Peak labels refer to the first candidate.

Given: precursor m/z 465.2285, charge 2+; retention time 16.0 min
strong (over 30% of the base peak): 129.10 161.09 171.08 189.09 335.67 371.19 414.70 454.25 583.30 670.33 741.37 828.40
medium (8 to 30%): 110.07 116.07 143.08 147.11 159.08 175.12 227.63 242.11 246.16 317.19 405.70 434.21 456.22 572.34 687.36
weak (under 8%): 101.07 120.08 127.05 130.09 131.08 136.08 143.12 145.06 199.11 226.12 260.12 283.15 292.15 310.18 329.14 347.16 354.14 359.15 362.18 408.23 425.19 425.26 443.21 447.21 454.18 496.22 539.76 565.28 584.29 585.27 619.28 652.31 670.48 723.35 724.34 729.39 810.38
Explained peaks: 175.12 is y1 +R; 246.16 is y2 +A; 317.19 is y3 +A; 454.25 is y4 +H; 227.63 is y4++; 583.30 is y5 +E; 292.15 is y5++; 670.33 is y6 +S; 335.67 is y6++; 741.37 is y7 +A; 371.19 is y7++; 828.40 is y8 +S; 414.70 is y8++; 189.09 is b2 +TS; 260.12 is b3 +A; 347.16 is b4 +S; 283.15 is y5-H2O++; 652.31 is y6-H2O; 724.34 is y7-NH3; 362.18 is y7-H2O++; 810.38 is y8-H2O; 405.70 is y8-H2O++; 171.08 is b2-H2O; 242.11 is b3-H2O; 329.14 is b4-H2O; 161.09 is a2; 456.22 is prec-H2O++; 131.08 is int SA-CO; 143.08 is int AA; 159.08 is int SA; 110.07 is H immonium
Top candidate: TSASEHAAR 99%
Mass error: +6.7 ppm | Intensity explained: 79% | Cleavages seen: 8 of 8 | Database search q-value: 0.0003 | From protein: ATP synthase gamma chain (atpG, A0A4P6HS73) | Termini: one end was not made by the enzyme | Order taken from the database: none

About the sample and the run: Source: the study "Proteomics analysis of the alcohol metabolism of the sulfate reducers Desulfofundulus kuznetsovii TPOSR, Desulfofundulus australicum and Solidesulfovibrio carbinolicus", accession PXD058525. Experimental condition: material: cells; genotype: wild type; treatment: electron donor: methanol; dose: 20 mM; medium: sulfate basal medium with cobalt and vitamin B12; time: mid-exponential phase. Enzymatic digestion was performed using trypsin. Setup: Orbitrap Exploris 480, HCD.